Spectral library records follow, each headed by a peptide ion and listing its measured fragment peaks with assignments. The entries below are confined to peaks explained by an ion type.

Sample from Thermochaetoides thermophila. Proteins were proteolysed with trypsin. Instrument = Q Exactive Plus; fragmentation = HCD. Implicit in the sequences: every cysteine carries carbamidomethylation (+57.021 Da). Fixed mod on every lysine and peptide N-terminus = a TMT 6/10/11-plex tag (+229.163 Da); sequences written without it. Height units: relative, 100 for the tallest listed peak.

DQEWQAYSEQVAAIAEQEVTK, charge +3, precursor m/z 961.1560
136.075	31	immonium Y
159.091	6	immonium W
217.081	17	int(SE)
230.170	18	tag ion
240.097	14	int(QE-H2O)
258.108	17	int(QE)
345.140	21	int(SEQ)
376.274	41	y1
473.254	7	b2
477.322	74	y2
508.202	8	int(YSEQ)
576.390	49	y3
602.297	25	b3
705.433	42	y4
788.375	32	b4
816.465	12	y5-NH3
833.490	41	y5
916.434	60	b5
944.518	14	y6-H2O
987.470	100	b6
1033.570	88	y7
1122.539	7	a7
1146.655	30	y8
1150.533	79	b7
1217.689	23	y9
1237.565	22	b8
1288.729	26	y10
1366.605	23	b9
1494.666	15	b10
1593.722	6	b11
Est. probability: 99%

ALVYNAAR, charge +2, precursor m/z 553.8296
112.086	9	immonium R-NH3
136.075	21	immonium Y
158.092	23	y1-NH3
175.118	96	y1
229.129	18	y2-NH3
230.170	62	tag ion
246.155	6	y2
273.211	23	a1
278.112	14	int(YN)
300.166	8	y3-NH3
301.206	41	b1
386.295	7	a2
414.208	11	y4-NH3
414.290	45	b2
485.363	7	a3
513.358	100	b3
544.824	13	precursor-H2O 2+
545.318	11	precursor-NH3 2+
594.299	21	y5
676.422	65	b4
693.367	37	y6
762.469	7	a5
790.464	75	b5
806.450	55	y7
833.508	11	a6
861.501	52	b6
904.545	6	a7
915.513	5	b7-NH3
932.542	35	b7
Est. probability: 99%

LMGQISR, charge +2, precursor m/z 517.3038
112.087	7	immonium R-NH3
158.092	14	y1-NH3
175.119	51	y1
230.170	64	tag ion
245.124	26	y2-NH3
262.150	6	y2
315.258	17	a1
317.126	6	int(MGQ)
343.253	29	b1
358.208	6	y3-NH3
474.294	19	b2
508.298	31	precursor-H2O 2+
531.315	16	b3
560.313	18	y5
631.379	14	a4
659.374	100	b4
691.354	49	y6
744.462	10	a5
755.436	5	b5-NH3
772.458	37	b5
841.483	5	b6-H2O
859.493	21	b6
Est. probability: 99%

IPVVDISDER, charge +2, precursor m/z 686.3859
158.092	1	y1-NH3
169.133	3	int(PV-CO)
175.118	10	y1
197.128	3	int(PV)
230.169	43	tag ion
286.150	1	y2-H2O
287.134	1	y2-NH3
296.195	1	int(PVV)
304.160	51	y2
315.258	34	a1
343.253	52	b1
402.161	1	y3-NH3
411.222	6	int(PVVD)
440.305	1	b2
489.192	1	y4-NH3
506.220	2	y4
524.307	2	int(PVVDI)
539.374	5	b3
619.303	27	y5
638.443	4	b4
677.384	2	precursor-H2O 2+
734.331	3	y6
753.469	19	b5
833.397	6	y7
866.554	3	b6
932.465	3	y8
953.588	2	b7
1011.506	2	y9-H2O
1012.496	3	y9-NH3
1029.518	100	y9
1050.600	1	b8-H2O
1068.611	20	b8
1197.652	2	b9
Est. probability: 99%

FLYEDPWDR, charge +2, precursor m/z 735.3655
136.075	1	immonium Y
158.092	1	y1-NH3
159.091	2	immonium W
175.119	20	y1
230.170	13	tag ion
256.144	2	int(PW-CO)
273.119	2	y2-NH3
284.138	3	int(PW)
290.145	1	y2
349.243	5	a1
377.237	12	b1
399.165	3	int(DPW)
459.198	1	y3-NH3
462.326	2	a2
490.321	11	b2
555.266	2	y4-H2O
556.250	7	y4-NH3
573.277	100	y4
625.389	1	a3
653.386	6	b3
671.277	1	y5-NH3
688.303	2	y5
754.433	2	a4
782.427	8	b4
817.345	1	y6
897.454	66	b5
980.408	3	y7
1093.493	3	y8
1295.610	3	b8
Est. probability: 99%